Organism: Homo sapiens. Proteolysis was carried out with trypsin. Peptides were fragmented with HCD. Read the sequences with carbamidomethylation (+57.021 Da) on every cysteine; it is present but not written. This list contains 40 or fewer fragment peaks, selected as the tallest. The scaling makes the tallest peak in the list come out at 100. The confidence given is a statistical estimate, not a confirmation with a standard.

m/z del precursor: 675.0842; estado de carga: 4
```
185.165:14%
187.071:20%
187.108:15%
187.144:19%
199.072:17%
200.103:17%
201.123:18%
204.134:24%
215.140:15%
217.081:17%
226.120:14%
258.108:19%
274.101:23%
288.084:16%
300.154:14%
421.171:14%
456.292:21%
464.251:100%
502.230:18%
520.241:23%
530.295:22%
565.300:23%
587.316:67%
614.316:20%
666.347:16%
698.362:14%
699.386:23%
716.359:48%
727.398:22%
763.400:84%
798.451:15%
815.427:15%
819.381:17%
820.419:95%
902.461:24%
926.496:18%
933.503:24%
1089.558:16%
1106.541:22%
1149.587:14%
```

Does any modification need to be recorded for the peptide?
No.

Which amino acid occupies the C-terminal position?
Lysine [K].

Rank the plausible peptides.
VTNGELLAQYMADAASELGPTTPYGK (0.99)

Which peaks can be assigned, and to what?
464.251 y4, 820.419 y8, 763.400 y7, 933.503 y9, 204.134 y2, 565.300 y5, 727.398 b7, 187.071 GE internal, 614.316 b6, 258.108 ADA internal, 201.123 b2, 926.496 b9, 200.103 AQ internal, 199.072 SE-H2O internal, 217.081 SE internal, 1089.558 b10, 666.347 y6, 187.108 y2-NH3, 300.154 GEL internal, 1149.587 y11

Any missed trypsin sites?
None were missed.